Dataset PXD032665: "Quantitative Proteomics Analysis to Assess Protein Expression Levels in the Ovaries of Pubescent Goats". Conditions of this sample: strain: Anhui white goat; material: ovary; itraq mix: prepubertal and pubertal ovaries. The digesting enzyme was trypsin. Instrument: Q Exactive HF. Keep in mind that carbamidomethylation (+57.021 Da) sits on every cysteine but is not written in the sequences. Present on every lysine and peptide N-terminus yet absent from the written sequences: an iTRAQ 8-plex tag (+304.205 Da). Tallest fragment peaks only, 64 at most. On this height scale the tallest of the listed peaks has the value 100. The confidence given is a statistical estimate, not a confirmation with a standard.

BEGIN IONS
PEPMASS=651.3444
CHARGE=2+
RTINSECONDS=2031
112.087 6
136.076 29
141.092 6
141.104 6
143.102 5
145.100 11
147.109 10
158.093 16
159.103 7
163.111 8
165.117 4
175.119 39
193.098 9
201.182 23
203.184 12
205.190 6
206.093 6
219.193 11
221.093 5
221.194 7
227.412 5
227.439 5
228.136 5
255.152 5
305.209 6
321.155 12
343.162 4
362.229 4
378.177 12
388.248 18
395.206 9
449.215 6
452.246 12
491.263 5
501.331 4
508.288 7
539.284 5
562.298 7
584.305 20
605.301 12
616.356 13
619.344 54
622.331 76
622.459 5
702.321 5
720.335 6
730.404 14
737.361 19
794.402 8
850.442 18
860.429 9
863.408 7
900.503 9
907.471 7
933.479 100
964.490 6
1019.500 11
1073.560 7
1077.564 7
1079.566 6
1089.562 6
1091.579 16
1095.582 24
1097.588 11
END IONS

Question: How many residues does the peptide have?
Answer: The peptide is 8 residues long.

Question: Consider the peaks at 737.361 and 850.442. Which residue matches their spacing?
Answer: Gap 113.081: leucine or isoleucine (L/I), residue mass 113.084.

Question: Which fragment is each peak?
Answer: 175.119 is y1 +R | 395.206 is y3 +GY | 508.288 is y4 +L | 622.331 is y5 +N | 737.361 is y6 +D | 850.442 is y7 +L | 452.246 is b1 +M(+15.99) | 794.402 is b4 +LDN | 907.471 is b5 +L | 158.093 is y1-NH3 | 321.155 is y2-NH3 | 378.177 is y3-NH3 | 491.263 is y4-NH3 | 605.301 is y5-NH3 | 720.335 is y6-NH3 | 501.331 is b2-CH4SO | 616.356 is b3-CH4SO | 730.404 is b4-CH4SO | 900.503 is b6-CH4SO | 619.344 is precursor-CH4SO++ | 343.162 is LDN internal | 112.087 is imm R-NH3 | 136.076 is imm Y

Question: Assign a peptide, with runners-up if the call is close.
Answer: M(+15.99)LDNLGYR
Confidence: high